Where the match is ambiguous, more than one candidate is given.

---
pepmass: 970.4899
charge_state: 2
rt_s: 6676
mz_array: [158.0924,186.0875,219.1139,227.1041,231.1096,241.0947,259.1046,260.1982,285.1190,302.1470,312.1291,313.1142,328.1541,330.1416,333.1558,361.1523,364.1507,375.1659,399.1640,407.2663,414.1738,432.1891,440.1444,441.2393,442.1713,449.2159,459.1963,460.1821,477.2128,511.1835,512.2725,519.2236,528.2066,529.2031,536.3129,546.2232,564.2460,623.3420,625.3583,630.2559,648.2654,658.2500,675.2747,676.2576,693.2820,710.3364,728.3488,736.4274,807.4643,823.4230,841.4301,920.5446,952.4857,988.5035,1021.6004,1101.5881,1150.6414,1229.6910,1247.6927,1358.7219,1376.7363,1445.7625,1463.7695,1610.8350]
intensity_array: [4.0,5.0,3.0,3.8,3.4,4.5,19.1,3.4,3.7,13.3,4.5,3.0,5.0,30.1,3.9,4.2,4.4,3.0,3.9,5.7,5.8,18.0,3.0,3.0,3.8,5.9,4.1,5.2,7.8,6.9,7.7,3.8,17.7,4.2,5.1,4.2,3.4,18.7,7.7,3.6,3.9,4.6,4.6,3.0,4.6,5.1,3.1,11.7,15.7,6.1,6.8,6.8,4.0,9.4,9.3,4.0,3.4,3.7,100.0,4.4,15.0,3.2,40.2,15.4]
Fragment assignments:
260.1982 → y2+ +IK
407.2663 → y3+ +F
536.3129 → y4+ +E
623.3420 → y5+ +S
736.4274 → y6+ +L
807.4643 → y7+ +A
920.5446 → y8+ +L
1021.6004 → y9+ +T
1150.6414 → y10+ +E
1247.6927 → y11+ +P
1376.7363 → y12+ +E
1463.7695 → y13+ +S
1610.8350 → y14+ +F
259.1046 → b3+ +GSN
330.1416 → b4+ +A
477.2128 → b5+ +F
564.2460 → b6+ +S
693.2820 → b7+ +E
1229.6910 → y11-H2O+
1358.7219 → y12-H2O+
1445.7625 → y13-H2O+
241.0947 → b3-H2O+
312.1291 → b4-H2O+
313.1142 → b4-NH3+
459.1963 → b5-H2O+
460.1821 → b5-NH3+
675.2747 → b7-H2O+
676.2576 → b7-NH3+
231.1096 → a3+
302.1470 → a4+
449.2159 → a5+
158.0924 → int(NA-CO)
186.0875 → int(NA)
219.1139 → int(AF)
227.1041 → int(EP)
328.1541 → int(PET)
333.1558 → int(NAF)
364.1507 → int(FSE)
441.2393 → int(PETL)
512.2725 → int(PETLA)
625.3583 → int(PETLAL)
Peptide: GSNAFSEPETLALSEFIK
ID confidence: near certain
Theoretical neutral mass: 1938.9575 Da | Precursor mass error: +4.0 ppm | Explained intensity: 76% | Cleavages seen: 14 of 17 | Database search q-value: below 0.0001 | Protein: Molting fluid carboxypeptidase A (MF-CPA, Q60F93) | Residues: 338-355 | Order not shown by the fragments: G1-N3, I17-K18

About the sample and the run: The sample derives from Bombyx mori. Conditions of this sample: material: whole animal; time: pupa, day 3 post-pupation; stage: pupa. The sample was digested using trypsin. Setup: Orbitrap Exploris 480, HCD.